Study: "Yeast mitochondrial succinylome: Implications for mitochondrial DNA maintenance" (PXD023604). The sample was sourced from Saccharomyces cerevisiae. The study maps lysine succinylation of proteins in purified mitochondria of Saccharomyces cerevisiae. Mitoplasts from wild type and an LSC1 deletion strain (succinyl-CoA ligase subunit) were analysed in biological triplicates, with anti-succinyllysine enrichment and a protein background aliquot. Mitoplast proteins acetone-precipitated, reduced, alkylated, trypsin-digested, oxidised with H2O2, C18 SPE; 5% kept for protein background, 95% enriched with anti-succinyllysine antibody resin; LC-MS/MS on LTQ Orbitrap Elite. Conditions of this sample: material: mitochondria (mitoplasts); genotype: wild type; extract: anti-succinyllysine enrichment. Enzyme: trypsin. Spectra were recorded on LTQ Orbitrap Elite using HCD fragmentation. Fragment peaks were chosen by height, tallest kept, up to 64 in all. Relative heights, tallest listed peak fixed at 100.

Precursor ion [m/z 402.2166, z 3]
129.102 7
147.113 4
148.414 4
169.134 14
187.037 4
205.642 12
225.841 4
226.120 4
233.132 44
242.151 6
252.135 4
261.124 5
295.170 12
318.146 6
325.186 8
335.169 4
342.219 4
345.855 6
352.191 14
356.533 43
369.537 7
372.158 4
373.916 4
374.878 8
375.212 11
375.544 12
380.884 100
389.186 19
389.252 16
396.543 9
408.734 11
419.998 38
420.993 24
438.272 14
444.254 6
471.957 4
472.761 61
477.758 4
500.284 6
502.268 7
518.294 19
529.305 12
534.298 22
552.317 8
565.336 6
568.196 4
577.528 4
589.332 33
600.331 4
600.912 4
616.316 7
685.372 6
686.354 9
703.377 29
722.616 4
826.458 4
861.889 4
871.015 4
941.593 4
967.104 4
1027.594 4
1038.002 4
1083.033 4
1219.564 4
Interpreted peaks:
  129.102 y1-H2O
  147.113 y1
  233.132 a2
  242.151 int. IGA
  261.124 b2
  295.170 y5++
  318.146 b3
  325.186 b4-CH4SO
  352.191 y6++
  380.884 prec-CH4SO+++
  389.186 b4
  389.252 y3
  396.543 prec-NH3+++
  408.734 y7++
  438.272 b5-CH4SO
  444.254 y8++
  472.761 y9++
  500.284 y4-H2O
  502.268 b5
  518.294 y4
  529.305 y10++
  552.317 b6-CH4SO
  589.332 y5
  616.316 b6
  686.354 y6-NH3
  703.377 y6
What it could be:
  M[Oxidation]IGAINAENKK: 0.99
Modifications: oxidation on M1
Calculated mass: 1203.6282 Da
Explained intensity: 61%
Cleavages seen: 9 of 10
Taxon: Saccharomyces cerevisiae
Measured neutral mass: 1203.628 Da
Termini: one end was not made by the enzyme
Order not shown by the fragments: N9-K10